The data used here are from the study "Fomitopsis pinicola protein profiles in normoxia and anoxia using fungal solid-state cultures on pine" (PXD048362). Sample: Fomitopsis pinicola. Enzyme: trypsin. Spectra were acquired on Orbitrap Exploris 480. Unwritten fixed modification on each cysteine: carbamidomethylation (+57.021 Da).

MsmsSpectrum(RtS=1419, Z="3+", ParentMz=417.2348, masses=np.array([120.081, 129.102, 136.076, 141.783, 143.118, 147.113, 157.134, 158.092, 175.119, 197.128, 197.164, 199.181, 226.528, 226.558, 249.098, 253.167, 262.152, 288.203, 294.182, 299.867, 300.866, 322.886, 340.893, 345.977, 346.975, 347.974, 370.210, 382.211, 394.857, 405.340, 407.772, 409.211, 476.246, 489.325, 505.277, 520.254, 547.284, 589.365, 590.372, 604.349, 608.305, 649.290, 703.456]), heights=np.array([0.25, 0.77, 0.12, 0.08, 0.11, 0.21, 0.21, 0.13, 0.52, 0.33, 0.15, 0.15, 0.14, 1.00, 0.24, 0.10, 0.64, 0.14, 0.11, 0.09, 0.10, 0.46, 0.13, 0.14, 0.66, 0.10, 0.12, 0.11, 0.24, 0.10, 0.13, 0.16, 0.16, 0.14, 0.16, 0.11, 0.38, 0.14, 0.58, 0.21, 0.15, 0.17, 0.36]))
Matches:
  YKGGVVVAVDSR: high
Elemental formula: C55H92N16O17
Theoretical neutral mass: 1248.6826 Da
Cleavages seen: 6 of 11
Protein match: Proteasome subunit beta (FOMPIDRAFT_1025230, S8FEG6)
Protein positions: 90-101
Observed mass: 1248.683 Da
Assigned peaks: y1 = 175.119, y2 = 262.152, y4 = 476.246, y5 = 547.284, b5 = 505.277, b6 = 604.349, y1-NH3 = 158.092, Y immonium = 136.076